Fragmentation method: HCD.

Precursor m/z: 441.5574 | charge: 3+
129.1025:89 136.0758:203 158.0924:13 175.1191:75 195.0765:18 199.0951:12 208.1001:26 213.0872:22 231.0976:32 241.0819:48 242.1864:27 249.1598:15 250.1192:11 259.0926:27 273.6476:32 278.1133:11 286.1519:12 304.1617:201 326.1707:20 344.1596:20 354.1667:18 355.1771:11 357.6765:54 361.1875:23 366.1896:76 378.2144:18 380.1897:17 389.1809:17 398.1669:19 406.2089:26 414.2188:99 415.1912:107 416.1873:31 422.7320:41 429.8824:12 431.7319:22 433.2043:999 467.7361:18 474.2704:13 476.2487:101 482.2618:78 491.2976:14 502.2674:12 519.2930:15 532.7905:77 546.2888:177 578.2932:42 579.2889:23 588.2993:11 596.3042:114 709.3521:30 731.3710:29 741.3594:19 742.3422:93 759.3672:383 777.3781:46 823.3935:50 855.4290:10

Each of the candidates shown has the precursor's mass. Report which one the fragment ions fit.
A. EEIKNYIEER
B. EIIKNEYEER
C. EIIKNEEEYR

A

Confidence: 0.99
Labelled peaks:
y1	175.1191
y2	304.1617
y3	433.2043
y4	546.2888
y4 2+	273.6476
y5	709.3521
y5 2+	355.1771
y6	823.3935
y7 2+	476.2487
y8 2+	532.7905
b2	259.0926
b6	777.3781
y1-NH3	158.0924
y2-H2O	286.1519
y3-H2O	415.1912
y3-H2O 2+	208.1001
y7-NH3 2+	467.7361
b2-H2O	241.0819
b3-H2O	354.1667
b4-H2O	482.2618
b5-H2O	596.3042
b6-H2O	759.3672
b6-H2O 2+	380.1897
a2	231.0976
int(IK)	242.1864
int(NY-CO)	250.1192
int(NY)	278.1133
int(KNY)	406.2089
int(IKNY)	519.2930
Imm-Y	136.0758